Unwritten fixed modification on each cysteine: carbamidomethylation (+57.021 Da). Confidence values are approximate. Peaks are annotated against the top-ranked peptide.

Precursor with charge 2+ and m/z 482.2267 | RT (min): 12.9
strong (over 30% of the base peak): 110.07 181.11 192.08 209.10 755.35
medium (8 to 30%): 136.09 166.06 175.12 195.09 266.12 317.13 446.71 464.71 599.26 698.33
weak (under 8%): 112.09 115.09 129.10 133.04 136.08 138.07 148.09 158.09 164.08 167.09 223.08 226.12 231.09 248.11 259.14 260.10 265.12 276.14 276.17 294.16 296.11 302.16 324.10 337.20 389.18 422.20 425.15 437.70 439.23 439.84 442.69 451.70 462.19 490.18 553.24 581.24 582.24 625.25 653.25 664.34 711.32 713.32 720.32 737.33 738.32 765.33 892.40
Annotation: y(1) at 175.12; y(2) at 276.17; y(3) at 439.23; y(4) at 599.26; y(5) at 698.33; y(6) at 755.35; y(7) at 892.40; y(7)²⁺ at 446.71; b(2) at 209.10; b(3) at 266.12; y(1)-NH3 at 158.09; y(2)-NH3 at 259.14; y(3)-NH3 at 422.20; y(4)-NH3 at 582.24; y(6)-NH3 at 738.32; y(7)-H2O²⁺ at 437.70; b(3)-H2O at 248.11; a(2) at 181.11; internal HG-CO at 167.09; internal HG at 195.09; internal VC at 260.10; internal YT at 265.12; internal HGV at 294.16; internal CY-CO at 296.11; internal GVC at 317.13; internal CY at 324.10; internal CYT at 425.15; imm H at 110.07; imm R-NH3 at 112.09; imm C(cam) at 133.04; imm Y at 136.08
Best hit: AHGVCYTR (0.99)
Modified residues: only the fixed ones
Precursor error: -0.4 ppm
Bond coverage: 7 of 7

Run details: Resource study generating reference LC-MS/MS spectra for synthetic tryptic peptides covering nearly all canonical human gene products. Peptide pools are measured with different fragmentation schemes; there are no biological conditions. Sample conditions: run type: standard. Fragmentation = HCD. Sample: chemically synthesised peptides.